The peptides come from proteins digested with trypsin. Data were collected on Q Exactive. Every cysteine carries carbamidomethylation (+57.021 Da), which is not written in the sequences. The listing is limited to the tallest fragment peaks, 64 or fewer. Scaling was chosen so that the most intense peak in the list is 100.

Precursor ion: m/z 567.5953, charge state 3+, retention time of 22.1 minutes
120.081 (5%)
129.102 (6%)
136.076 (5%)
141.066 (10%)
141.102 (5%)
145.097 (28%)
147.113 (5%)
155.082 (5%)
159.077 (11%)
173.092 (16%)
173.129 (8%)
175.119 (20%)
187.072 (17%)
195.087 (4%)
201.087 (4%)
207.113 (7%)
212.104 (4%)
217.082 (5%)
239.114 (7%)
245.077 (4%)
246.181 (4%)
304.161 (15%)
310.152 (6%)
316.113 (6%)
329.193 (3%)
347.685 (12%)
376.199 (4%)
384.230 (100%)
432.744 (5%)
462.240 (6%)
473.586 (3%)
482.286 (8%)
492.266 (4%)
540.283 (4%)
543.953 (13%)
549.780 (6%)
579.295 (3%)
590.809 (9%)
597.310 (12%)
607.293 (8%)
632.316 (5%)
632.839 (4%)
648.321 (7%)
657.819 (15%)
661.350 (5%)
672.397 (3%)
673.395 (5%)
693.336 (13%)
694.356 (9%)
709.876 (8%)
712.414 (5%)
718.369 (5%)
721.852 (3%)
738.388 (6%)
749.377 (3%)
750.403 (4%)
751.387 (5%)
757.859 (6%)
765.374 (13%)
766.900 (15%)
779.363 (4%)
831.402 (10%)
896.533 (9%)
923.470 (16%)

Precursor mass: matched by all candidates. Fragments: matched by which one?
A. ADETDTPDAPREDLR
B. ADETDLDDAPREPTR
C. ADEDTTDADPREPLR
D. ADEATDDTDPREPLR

Selected: D, ADEATDDTDPREPLR. b and y ions matched: 5 for A, 5 for B, 6 for C and 10 for D.

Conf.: 0.99
Assigned peaks: {"159.077": "a2", "175.119": "y1", "187.072": "b2", "316.113": "b3", "384.230": "y6^2", "492.266": "y8^2", "549.780": "y9^2", "607.293": "y10^2", "657.819": "y11^2", "693.336": "y12^2", "757.859": "y13^2"}